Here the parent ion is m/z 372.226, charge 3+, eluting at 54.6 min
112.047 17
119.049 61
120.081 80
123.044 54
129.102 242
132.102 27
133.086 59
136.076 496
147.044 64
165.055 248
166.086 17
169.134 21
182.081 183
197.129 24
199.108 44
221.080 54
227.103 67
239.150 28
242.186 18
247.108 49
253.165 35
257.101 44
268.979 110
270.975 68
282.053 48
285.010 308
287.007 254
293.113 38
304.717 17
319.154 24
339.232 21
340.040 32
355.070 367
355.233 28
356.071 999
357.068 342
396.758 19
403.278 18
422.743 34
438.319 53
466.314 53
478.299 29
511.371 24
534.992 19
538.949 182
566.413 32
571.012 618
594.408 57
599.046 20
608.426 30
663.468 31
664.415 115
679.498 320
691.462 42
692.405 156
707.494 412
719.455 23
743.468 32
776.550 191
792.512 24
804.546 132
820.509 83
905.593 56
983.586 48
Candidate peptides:
#1 IKIRPVPEY (secure, 99%)
Modifications: none; Theoretical neutral mass: 1113.6546 Da; Matched intensity: 25%; Bonds covered: 6 of 8; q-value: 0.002; Source protein: Alkyldihydroxyacetonephosphate synthase, peroxisomal (AGPS, O00116); Species: Homo sapiens; Observed mass: 1113.656 Da
Annotated peaks:
m/z 182.08: y1+
m/z 242.19: b2+
m/z 511.37: b4+
m/z 608.43: b5+
m/z 304.72: b5++
m/z 707.49: b6+
m/z 804.55: b7+
m/z 293.11: y2-H2O+
m/z 169.13: b3-H2O++
m/z 679.50: a6+
m/z 776.55: a7+
m/z 136.08: imm. Y

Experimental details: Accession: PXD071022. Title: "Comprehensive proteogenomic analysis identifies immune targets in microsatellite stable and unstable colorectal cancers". Derived from Homo sapiens. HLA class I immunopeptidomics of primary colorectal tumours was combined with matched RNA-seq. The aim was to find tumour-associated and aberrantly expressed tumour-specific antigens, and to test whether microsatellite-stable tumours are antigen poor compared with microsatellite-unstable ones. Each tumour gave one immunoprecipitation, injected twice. Sample conditions: material: primary tumor tissue (colon); clinical group: colorectal adenocarcinoma; extract: HLA class I peptides (W6/32 immunoprecipitation). The workflow contained no protease digestion step. Spectrometer: Orbitrap Ascend.